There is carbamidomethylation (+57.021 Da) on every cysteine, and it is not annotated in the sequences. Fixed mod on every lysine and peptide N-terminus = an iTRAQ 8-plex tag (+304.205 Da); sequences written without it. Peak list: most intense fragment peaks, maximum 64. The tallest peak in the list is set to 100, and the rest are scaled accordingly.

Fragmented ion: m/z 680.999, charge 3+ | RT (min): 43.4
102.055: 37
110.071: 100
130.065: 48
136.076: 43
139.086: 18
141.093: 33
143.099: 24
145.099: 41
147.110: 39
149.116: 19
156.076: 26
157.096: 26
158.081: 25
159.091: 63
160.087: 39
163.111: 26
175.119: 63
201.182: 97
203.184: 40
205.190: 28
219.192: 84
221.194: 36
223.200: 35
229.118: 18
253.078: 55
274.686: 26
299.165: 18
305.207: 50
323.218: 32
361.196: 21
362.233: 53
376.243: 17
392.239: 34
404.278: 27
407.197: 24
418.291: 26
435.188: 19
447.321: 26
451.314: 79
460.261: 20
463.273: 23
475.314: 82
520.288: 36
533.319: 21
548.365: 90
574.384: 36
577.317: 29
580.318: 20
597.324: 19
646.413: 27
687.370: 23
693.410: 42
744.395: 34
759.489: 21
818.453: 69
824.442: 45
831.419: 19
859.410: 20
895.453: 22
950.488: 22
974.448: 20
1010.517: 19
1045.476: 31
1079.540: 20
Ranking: {"SANQGSFADDFHVWR": "confident"}
Theoretical neutral mass: 2039.9756 Da
Intensity explained: 23%
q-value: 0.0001
Specificity: one end was not made by the enzyme
Marked peaks:
102.055: 37 [unknown]
110.071: 100 [imm H]
130.065: 48 [unknown]
136.076: 43 [unknown]
139.086: 18 [unknown]
141.093: 33 [unknown]
143.099: 24 [unknown]
145.099: 41 [unknown]
147.110: 39 [unknown]
149.116: 19 [unknown]
156.076: 26 [unknown]
157.096: 26 [unknown]
158.081: 25 [unknown]
159.091: 63 [imm W]
160.087: 39 [unknown]
163.111: 26 [unknown]
175.119: 63 [y1]
201.182: 97 [unknown]
203.184: 40 [unknown]
205.190: 28 [unknown]
219.192: 84 [unknown]
221.194: 36 [unknown]
223.200: 35 [unknown]
229.118: 18 [unknown]
253.078: 55 [unknown]
274.686: 26 [unknown]
299.165: 18 [y4^2]
305.207: 50 [unknown]
323.218: 32 [unknown]
361.196: 21 [y2]
362.233: 53 [unknown]
376.243: 17 [unknown]
392.239: 34 [b1]
404.278: 27 [unknown]
407.197: 24 [unknown]
418.291: 26 [unknown]
435.188: 19 [unknown]
447.321: 26 [unknown]
451.314: 79 [unknown]
460.261: 20 [y3]
463.273: 23 [b2]
475.314: 82 [unknown]
520.288: 36 [unknown]
533.319: 21 [unknown]
548.365: 90 [unknown]
574.384: 36 [unknown]
577.317: 29 [b3]
580.318: 20 [unknown]
597.324: 19 [y4]
646.413: 27 [unknown]
687.370: 23 [b4-H2O]
693.410: 42 [unknown]
744.395: 34 [y5]
759.489: 21 [unknown]
818.453: 69 [unknown]
824.442: 45 [unknown]
831.419: 19 [b6-H2O]
859.410: 20 [y6]
895.453: 22 [unknown]
950.488: 22 [unknown]
974.448: 20 [y7]
1010.517: 19 [unknown]
1045.476: 31 [y8]
1079.540: 20 [unknown]

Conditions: Source species: Penaeus vannamei. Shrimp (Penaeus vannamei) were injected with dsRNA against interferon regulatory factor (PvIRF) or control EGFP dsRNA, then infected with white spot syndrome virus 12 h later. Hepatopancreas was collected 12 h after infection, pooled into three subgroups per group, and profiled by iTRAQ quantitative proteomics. Recorded for this sample: material: hepatopancreas; treatment: white spot syndrome virus infection; time: 12 h post infection. Digestion of the proteins employed trypsin. Spectra from Q Exactive HF.